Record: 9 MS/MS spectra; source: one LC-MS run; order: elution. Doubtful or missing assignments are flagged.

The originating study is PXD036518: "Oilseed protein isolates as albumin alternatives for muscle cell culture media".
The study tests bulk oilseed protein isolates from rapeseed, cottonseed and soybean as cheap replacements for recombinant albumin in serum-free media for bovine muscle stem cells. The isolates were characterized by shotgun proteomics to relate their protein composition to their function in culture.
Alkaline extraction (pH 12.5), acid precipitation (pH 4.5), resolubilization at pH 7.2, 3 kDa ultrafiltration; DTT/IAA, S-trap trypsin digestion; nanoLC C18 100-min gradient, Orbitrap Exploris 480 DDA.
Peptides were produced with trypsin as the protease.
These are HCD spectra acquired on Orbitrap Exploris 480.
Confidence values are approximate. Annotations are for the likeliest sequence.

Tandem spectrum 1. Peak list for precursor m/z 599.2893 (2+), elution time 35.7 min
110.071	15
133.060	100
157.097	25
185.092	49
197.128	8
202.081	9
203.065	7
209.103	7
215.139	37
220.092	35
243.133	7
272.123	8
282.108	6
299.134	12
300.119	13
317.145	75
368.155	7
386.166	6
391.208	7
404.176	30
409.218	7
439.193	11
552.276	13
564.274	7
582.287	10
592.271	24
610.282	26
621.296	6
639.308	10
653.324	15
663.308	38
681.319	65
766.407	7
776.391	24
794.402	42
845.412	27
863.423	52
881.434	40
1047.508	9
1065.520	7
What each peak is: imm. H (110.071), y1 (133.060), internal SP-CO (157.097), internal SP (185.092), y2-H2O (202.081), y2-NH3 (203.065), internal HA (209.103), a2 (215.139), y2 (220.092), b2 (243.133), internal SPS (272.123), y3-H2O (299.134), y3-NH3 (300.119), y3 (317.145), internal TEH (368.155), y4-H2O (386.166), y4 (404.176), internal HAIS (409.218), internal TEHA (439.193), a5 (582.287), b5-H2O (592.271), b5 (610.282), a6 (653.324), b6-H2O (663.308), b6 (681.319), a7 (766.407), b7-H2O (776.391), b7 (794.402), b8-H2O (863.423), b8 (881.434), b10-H2O (1047.508), b10 (1065.520)
Peptide: ELTEHAISPSN (prob. 0.99)
Monoisotopic mass: 1196.5673 Da
Matched intensity: 91%
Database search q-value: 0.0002

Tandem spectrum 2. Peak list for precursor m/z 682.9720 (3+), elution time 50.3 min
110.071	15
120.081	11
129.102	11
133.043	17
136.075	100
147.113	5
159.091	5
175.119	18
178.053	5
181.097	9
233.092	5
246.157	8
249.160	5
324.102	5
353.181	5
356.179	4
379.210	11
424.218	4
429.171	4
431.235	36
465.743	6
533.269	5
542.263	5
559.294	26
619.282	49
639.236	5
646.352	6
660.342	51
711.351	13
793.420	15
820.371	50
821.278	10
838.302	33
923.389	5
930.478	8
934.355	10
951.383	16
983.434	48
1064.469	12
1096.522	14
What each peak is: imm. C(cam) (133.043), imm. Y (136.075), y1 (175.119), y2 (246.157), internal YC[Carbamidomethyl] (324.102), internal NANE (429.171), y4 (431.235), y5-NH3 (542.263), y5 (559.294), y6 (660.342), y7 (820.371), b7-NH3 (821.278), b7 (838.302), a8 (923.389), b8-NH3 (934.355), b8 (951.383), y8 (983.434), b9 (1064.469), y9 (1096.522)
Peptide: YN[Deamidated]MNANEILYC[Carbamidomethyl]TQGQAR (prob. 0.60); or YNMN[Deamidated]ANEILYC[Carbamidomethyl]TQGQAR (prob. 0.25); or YNMNAN[Deamidated]EILYC[Carbamidomethyl]TQGQAR (prob. 0.10)

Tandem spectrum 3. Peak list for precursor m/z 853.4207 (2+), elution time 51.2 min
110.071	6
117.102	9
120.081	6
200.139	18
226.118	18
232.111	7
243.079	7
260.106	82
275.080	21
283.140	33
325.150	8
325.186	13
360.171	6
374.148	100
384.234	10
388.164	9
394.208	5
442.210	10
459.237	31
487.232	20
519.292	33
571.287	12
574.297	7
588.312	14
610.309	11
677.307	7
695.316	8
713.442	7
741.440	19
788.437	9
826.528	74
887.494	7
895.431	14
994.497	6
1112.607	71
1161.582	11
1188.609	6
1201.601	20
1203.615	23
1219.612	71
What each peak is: imm. F (120.081), internal PQ (226.118), a2 (232.111), b2 (260.106), internal C[Carbamidomethyl]N (275.080), internal NIP (325.186), b3 (374.148), internal C[Carbamidomethyl]NI (388.164), a4 (459.237), b4 (487.232), y10 2+ (610.309), y5 (695.316), y7 (895.431), y8 (994.497), y10-H2O (1201.601), y10 (1219.612)
Peptide: VC[Carbamidomethyl]NIPQVSIC[Carbamidomethyl]P[Oxidation]FQK (prob. 0.35)

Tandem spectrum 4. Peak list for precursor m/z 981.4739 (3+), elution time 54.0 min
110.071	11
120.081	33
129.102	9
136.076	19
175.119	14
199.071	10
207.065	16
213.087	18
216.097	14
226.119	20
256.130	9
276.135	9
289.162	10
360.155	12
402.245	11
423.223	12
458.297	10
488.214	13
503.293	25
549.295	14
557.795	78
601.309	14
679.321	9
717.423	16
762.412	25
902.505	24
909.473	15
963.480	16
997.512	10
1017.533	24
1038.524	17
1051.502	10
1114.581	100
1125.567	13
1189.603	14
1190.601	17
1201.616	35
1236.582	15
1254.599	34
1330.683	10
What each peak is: imm. F (120.081), y1 (175.119), internal PD (213.087), internal QS (216.097), internal FQ (276.135), y2 (289.162), internal PDF (360.155), y3 (402.245), internal PDFQ (488.214), y4 (503.293), b5 (549.295), y10 2+ (557.795), y11 2+ (601.309), y6 (717.423), b7 (762.412), y8 (902.505), b8 (909.473), y9 (1017.533), b9 (1038.524), y10 (1114.581), b10 (1125.567), y11 (1201.616), b11-H2O (1236.582), b11 (1254.599)
Peptide: KATTFNVFESQ[Deamidated]PDFQSPN[Deamidated]GQTITINR (prob. 0.95)
Monoisotopic mass: 2941.4094 Da
Matched intensity: 74%
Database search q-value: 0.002

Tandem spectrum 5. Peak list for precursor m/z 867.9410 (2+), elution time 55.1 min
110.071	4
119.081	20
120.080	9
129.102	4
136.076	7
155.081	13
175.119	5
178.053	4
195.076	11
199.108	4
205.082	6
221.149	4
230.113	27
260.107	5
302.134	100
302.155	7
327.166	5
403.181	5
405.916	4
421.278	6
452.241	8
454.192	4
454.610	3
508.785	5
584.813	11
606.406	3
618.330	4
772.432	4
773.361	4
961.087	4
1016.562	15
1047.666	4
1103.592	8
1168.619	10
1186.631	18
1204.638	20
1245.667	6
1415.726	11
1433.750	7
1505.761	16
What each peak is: imm. H (110.071), internal PG (155.081), internal TP (199.108), y2 (205.082), b2 (230.113), y3 (302.134), b3 (327.166), y4 (403.181), internal PPLI (421.278), b11 (1245.667), b13-H2O (1415.726), b13 (1433.750), y14 (1505.761)
Peptide: TQPPLIVHDMLSTPGE (prob. 0.90)
Monoisotopic mass: 1733.8658 Da
Matched intensity: 51%
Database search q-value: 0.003

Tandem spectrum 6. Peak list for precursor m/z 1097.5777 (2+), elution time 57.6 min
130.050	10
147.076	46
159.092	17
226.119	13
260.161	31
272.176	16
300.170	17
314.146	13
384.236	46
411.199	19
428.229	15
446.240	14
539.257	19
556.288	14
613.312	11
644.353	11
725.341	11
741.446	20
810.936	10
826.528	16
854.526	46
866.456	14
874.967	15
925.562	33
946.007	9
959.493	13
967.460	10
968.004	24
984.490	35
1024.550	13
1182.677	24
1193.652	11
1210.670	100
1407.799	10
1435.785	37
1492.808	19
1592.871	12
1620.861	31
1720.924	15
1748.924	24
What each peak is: y1-NH3 (130.050), y1 (147.076), imm. W (159.092), internal PQ (226.119), y2 (260.161), internal WL-CO (272.176), internal WL (300.170), internal QGQ (314.146), b3 (384.236), internal PQGQ (411.199), y3-H2O (428.229), y3 (446.240), internal PQGQQ (539.257), y4-H2O (556.288), internal PQGQQW (725.341), b6 (741.446), b15 2+ (810.936), a7 (826.528), b7 (854.526), b16-NH3 2+ (866.456), b16 2+ (874.967), b8 (925.562), b17-NH3 2+ (959.493), y8-NH3 (967.460), b17 2+ (968.004), y8 (984.490), b18 2+ (1024.550), a11 (1182.677), b11-NH3 (1193.652), b11 (1210.670), b13 (1435.785), b14 (1492.808), a15 (1592.871), b15 (1620.861), a16 (1720.924), b16 (1748.924)
Peptide: NLRPFLLAGNNPQGQQWLQ (prob. 0.50); or NLRPFLIAGNNPQGQQWLQ (prob. 0.50)

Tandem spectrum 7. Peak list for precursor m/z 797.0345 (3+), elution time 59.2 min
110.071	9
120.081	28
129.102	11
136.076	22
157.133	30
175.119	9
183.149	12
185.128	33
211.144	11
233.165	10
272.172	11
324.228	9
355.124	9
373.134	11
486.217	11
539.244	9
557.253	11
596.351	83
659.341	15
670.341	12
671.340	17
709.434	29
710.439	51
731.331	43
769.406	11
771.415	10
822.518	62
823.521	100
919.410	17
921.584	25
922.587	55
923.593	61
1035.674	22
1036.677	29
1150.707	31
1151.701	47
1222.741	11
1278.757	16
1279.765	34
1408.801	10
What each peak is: imm. F (120.081), imm. Y (136.076), y1 (175.119), b6 (659.341), y6 (731.331), y8 (919.410)
Peptide: YGDPLIYVTEN[Deamidated]GFSTPSEENR (prob. 0.40); or YGDPLIYVTENGFSTPSEENR at M+1 (prob. 0.15)

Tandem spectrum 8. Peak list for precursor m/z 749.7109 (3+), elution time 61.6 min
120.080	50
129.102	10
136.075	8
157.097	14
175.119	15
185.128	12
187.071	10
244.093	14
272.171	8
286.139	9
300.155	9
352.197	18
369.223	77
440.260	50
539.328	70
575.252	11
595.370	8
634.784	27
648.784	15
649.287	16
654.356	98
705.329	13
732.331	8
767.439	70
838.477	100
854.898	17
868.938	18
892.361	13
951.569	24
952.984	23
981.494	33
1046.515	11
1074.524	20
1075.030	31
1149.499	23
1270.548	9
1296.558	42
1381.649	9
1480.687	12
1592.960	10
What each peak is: no ion series assigned
Peptide: no peptide assigned

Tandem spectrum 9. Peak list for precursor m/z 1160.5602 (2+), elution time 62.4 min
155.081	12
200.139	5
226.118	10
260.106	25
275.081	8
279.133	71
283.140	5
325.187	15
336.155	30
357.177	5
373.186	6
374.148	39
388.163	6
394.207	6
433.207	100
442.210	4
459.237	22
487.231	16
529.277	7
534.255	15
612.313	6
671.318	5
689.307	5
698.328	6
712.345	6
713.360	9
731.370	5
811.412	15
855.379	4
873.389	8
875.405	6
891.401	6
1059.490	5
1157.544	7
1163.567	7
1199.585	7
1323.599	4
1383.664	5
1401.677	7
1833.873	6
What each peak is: internal PG (155.081), internal PQ (226.118), b2 (260.106), internal C[Carbamidomethyl]N (275.081), y2 (279.133), internal NIP (325.187), y3 (336.155), internal TTPG (357.177), internal PFQ (373.186), b3 (374.148), internal C[Carbamidomethyl]NI (388.163), y4 (433.207), a4 (459.237), b4 (487.231), internal PFQK[Formyl] (529.277), y5 (534.255), internal PQVSVC[Carbamidomethyl] (671.318), b6 (712.345), internal PFQK[Formyl]TT (731.370), b7 (811.412), b10 (1157.544), y10 (1163.567), y11 (1323.599), b12-H2O (1383.664), b12 (1401.677), y16 (1833.873)
Peptide: VC[Carbamidomethyl]NIPQVSVC[Carbamidomethyl]PFQK[Formyl]TTPGPY (prob. 0.90)
Monoisotopic mass: 2319.1028 Da
Matched intensity: 85%
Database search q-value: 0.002